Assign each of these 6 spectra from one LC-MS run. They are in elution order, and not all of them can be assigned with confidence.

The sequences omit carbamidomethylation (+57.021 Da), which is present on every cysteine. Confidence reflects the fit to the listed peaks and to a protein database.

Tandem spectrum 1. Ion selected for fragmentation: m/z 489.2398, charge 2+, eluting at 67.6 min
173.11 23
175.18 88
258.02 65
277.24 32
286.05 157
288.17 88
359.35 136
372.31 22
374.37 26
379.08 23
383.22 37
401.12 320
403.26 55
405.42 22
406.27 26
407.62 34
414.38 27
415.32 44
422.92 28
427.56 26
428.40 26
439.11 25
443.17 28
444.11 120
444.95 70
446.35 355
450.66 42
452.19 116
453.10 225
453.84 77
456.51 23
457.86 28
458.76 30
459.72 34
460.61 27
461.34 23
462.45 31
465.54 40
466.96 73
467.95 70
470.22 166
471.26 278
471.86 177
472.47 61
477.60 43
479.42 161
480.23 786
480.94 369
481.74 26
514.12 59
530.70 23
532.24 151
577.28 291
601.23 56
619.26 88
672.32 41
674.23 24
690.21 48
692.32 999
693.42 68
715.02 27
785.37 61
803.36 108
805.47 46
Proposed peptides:
1) DGLDMSAIR [0.99]
Modified residues: none
Chemical formula: C39H68N12O15S
Mass error: +0.3 ppm
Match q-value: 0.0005
Protein match: Serine/threonine-protein kinase KIN28 (KIN28, P06242)
Neutral mass: 976.465 Da
Fragment annotation:
mz,ion
692.32,y6
480.23,precursor-H2O++
446.35,y4
401.12,b4
577.28,y5
286.05,b3
532.24,b5
359.35,y3
803.36,b8
175.18,y1
619.26,b6
288.17,y2
693.42,y6 iso1
785.37,b8-H2O
514.12,b5-H2O
601.23,b6-H2O
690.21,b7
805.47,y7
672.32,b7-H2O
383.22,b4-H2O
674.23,y6-H2O
173.11,b2

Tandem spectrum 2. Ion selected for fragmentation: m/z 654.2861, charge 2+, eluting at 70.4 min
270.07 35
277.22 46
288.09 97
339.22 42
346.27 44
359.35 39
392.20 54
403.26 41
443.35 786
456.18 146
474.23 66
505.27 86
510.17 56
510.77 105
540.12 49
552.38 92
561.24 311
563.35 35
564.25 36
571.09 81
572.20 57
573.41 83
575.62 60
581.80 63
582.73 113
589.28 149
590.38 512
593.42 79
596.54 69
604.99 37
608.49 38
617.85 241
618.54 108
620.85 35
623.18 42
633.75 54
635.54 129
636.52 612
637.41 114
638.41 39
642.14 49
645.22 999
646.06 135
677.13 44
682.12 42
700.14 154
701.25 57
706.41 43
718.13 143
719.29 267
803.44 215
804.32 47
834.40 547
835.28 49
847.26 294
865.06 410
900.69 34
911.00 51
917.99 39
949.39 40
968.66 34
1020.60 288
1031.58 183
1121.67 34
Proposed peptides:
1) DATWDEFPNGR [0.99]
Modified residues: none
Chemical formula: C57H78N16O20
Mass error: -0.1 ppm
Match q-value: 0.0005
Protein match: Methylenetetrahydrofolate reductase 1 (MET12, P46151)
Neutral mass: 1306.558 Da
Fragment annotation:
mz,ion
645.22,precursor-H2O++
443.35,y4
834.40,y7
590.38,y5
865.06,b7
561.24,y9++
847.26,b7-H2O
1020.60,y8
719.29,y6
700.14,b6-H2O
589.28,b5
456.18,b4-H2O
718.13,b6
510.77,y8++
288.09,b3
552.38,y9-H2O++
573.41,y5-NH3
571.09,b5-H2O
474.23,b4
701.25,b6-H2O iso1
835.28,y7 iso1
346.27,y3
270.07,b3-H2O
1121.67,y9

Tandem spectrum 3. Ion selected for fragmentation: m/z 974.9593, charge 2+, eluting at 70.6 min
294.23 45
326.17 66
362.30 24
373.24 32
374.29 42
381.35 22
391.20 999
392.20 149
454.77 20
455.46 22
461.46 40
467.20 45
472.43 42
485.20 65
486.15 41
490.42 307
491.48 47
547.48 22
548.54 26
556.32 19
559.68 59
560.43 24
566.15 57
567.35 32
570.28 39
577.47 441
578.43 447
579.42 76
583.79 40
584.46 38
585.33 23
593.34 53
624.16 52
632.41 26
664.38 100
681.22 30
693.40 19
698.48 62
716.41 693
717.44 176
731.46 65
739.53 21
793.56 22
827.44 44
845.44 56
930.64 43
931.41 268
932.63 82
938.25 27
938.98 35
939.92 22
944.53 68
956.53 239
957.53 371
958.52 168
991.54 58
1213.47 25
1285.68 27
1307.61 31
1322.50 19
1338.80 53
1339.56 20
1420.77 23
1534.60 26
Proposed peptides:
1) ELTANIDSNPTEAPDFSK [0.90]
Modified residues: none
Chemical formula: C83H129N21O33
Mass error: -1.1 ppm
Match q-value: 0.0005
Protein match: Rho-GTPase-activating protein LRG1 (LRG1, P35688)
Neutral mass: 1947.904 Da
Fragment annotation:
mz,ion
664.38,y6
326.17,b3-H2O
991.54,y9
1338.80,b13-H2O
593.34,y5
827.44,b8-NH3
1307.61,y12
1285.68,b12
1534.60,y14
1420.77,y13
381.35,y3
793.56,y7
739.53,b7-H2O

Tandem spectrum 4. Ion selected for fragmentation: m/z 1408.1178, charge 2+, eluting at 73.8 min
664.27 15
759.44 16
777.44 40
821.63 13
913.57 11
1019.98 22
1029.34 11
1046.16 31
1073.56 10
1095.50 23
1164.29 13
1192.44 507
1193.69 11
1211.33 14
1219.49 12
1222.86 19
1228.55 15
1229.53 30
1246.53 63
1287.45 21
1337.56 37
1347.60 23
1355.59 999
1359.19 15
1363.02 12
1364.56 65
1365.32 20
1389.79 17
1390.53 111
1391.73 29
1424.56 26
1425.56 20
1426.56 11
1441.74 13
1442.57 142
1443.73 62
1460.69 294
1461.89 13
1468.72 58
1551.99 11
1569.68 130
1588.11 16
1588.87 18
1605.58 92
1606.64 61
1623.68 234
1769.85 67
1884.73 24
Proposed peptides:
1) IQENYEPGDTVTIYPCNTDEDVSR [0.90]
Modified residues: only the fixed ones
Chemical formula: C118H179N31O47S
Mass error: -2.8 ppm
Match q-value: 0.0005
Protein match: NADPH-dependent diflavin oxidoreductase 1 (TAH18, Q12181)
Neutral mass: 2814.221 Da
Fragment annotation:
mz,ion
1355.59,y11
1192.44,y10
1460.69,b13
1623.68,b14
1442.57,b13-H2O
1569.68,y13
1605.58,b14-H2O
1769.85,y15
1246.53,b11
1468.72,y12
777.44,b6
1337.56,y11-H2O
1229.53,b11-NH3
1884.73,y16
1095.50,y9
1347.60,b12
1019.98,y18++
1287.45,y22++
1461.89,b13 iso1

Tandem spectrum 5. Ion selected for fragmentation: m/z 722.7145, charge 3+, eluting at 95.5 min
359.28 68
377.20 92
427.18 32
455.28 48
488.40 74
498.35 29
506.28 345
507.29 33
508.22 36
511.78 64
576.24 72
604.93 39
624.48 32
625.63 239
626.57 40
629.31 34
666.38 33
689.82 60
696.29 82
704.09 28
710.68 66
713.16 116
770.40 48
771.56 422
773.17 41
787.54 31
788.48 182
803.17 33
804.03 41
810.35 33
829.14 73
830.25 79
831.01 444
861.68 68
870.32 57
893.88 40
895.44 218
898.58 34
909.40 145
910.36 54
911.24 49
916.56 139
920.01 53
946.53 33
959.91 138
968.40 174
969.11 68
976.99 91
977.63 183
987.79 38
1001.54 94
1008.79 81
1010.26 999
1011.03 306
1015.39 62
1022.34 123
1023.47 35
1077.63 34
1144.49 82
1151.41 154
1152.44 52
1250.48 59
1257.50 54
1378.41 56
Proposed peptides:
1) EGNVLISGGADHTVRVWDLK [0.45]
Neutral mass: 2165.122 Da
Fragment annotation:
mz,ion
1010.26,b19++ or y19-H2O++
713.16,b7
1001.54,b19-H2O++
696.29,b7-NH3
770.40,b8
810.35,b9-NH3

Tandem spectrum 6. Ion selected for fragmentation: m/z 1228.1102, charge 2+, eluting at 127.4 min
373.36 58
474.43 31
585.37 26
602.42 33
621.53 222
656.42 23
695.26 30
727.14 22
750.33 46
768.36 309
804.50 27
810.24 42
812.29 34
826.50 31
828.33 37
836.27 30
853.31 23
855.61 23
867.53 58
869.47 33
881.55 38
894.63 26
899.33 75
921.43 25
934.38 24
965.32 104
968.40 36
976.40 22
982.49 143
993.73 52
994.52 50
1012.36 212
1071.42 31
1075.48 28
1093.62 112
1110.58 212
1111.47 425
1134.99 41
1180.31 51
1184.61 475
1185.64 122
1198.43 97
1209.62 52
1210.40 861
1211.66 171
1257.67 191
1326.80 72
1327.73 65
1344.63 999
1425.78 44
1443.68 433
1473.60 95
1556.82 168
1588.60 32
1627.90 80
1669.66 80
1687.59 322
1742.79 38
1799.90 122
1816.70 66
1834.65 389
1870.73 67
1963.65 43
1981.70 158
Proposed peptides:
1) ADIGEVAGDAIVSFQDVFFTTPR [0.99]
Modified residues: none
Chemical formula: C111H167N27O36
Mass error: -0.3 ppm
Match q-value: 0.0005
Protein match: FACT complex subunit POB3 (POB3, Q04636)
Neutral mass: 2454.206 Da
Fragment annotation:
mz,ion
1344.63,y11
1443.68,y12
1111.47,b12
1834.65,b18
1687.59,b17
768.36,y6
621.53,y5
1012.36,b11
1110.58,y9
1257.67,y10
1556.82,y13
1981.70,b19
982.49,y8
1799.90,y16
1093.62,b12-H2O or y9-NH3
965.32,y8-NH3
1198.43,b13
1473.60,b15
1627.90,y14
1669.66,b17-H2O
899.33,b10
1326.80,y11-H2O
1870.73,y17
1816.70,b18-H2O
867.53,y7
373.36,y3
750.33,y6-H2O
1425.78,y12-H2O
810.24,b9-H2O
1134.99,y21++
1742.79,y15
881.55,b10-H2O
828.33,b9
1588.60,b16
474.43,y4
695.26,b8-H2O
585.37,b6
656.42,b7

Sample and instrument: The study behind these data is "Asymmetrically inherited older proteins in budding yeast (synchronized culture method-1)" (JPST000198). Taxon: Saccharomyces cerevisiae. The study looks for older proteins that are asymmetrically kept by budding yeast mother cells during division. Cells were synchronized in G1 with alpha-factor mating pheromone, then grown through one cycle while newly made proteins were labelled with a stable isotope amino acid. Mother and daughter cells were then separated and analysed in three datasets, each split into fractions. Conditions of this sample: material: daughter cells; treatment: alpha-factor synchronization; time: one cell cycle after G1 release; fraction: fraction 1. Peptides were generated by digestion with trypsin. The instrument in this experiment was LTQ Orbitrap. Fragment m/z values are accurate only to about 0.5.